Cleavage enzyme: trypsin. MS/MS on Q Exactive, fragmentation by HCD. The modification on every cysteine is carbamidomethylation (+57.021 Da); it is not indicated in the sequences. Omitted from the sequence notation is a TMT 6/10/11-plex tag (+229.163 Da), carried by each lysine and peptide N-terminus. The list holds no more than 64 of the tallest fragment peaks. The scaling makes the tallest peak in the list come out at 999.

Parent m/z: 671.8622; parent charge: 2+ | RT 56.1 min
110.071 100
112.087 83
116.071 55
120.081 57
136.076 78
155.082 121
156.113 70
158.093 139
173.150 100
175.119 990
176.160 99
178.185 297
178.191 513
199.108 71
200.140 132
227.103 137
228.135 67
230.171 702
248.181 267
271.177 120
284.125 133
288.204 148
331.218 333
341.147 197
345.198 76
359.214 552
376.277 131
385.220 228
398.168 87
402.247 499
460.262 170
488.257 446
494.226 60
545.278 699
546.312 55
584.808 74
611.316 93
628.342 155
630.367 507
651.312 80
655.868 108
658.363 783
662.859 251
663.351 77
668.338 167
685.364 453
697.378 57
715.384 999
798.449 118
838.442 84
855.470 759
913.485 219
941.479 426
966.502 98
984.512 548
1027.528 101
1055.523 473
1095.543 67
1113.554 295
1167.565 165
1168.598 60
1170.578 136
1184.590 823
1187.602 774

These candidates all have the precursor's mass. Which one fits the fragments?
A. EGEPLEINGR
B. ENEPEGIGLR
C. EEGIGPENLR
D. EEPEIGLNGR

Choose C, EEGIGPENLR. For the b and y ions, the match counts are 6 for A, 6 for B, 16 for C and 6 for D.

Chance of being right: 99%
Peaks accounted for:
m/z 112.087: immonium R-NH3
m/z 155.082: int(GP)
m/z 158.093: y1-NH3
m/z 175.119: y1
m/z 199.108: int(PE-CO)
m/z 200.140: int(NL-CO)
m/z 227.103: int(PE)
m/z 228.135: int(NL)
m/z 230.171: cleaved tag
m/z 271.177: y2-NH3
m/z 284.125: int(GPE)
m/z 288.204: y2
m/z 331.218: a1
m/z 341.147: int(PEN)
m/z 359.214: b1
m/z 385.220: y3-NH3
m/z 398.168: int(GPEN)
m/z 402.247: y3
m/z 460.262: a2
m/z 488.257: b2
m/z 545.278: b3
m/z 611.316: y5-NH3
m/z 628.342: y5
m/z 630.367: a4
m/z 658.363: b4
m/z 662.859: precursor-H2O++
m/z 663.351: precursor-NH3++
m/z 668.338: y6-NH3
m/z 685.364: y6
m/z 697.378: b5-H2O
m/z 715.384: b5
m/z 798.449: y7
m/z 838.442: y8-NH3
m/z 855.470: y8
m/z 913.485: a7
m/z 941.479: b7
m/z 966.502: y9-H2O
m/z 984.512: y9
m/z 1027.528: a8
m/z 1055.523: b8
m/z 1168.598: b9